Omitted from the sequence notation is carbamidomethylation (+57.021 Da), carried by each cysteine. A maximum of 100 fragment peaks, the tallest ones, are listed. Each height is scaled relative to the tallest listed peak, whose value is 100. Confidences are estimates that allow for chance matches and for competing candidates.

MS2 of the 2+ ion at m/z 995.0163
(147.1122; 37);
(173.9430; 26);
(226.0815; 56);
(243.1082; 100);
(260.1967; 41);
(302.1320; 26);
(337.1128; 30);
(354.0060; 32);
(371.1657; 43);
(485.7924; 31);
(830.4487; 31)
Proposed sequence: NQQLQDLDIFVNSVDIK
Confidence: 45%
Also possible: NQQLQDLDLFVNSVDLK 45%
The sequence fits with Ile and with Leu.
Assigned peaks for the first candidate:
y1 147.11
y2 260.20
b2 243.11
b3 371.17
b2-NH3 226.08
int. SVD 302.13

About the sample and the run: The peptides result from digestion with trypsin. Fragmentation mode: HCD.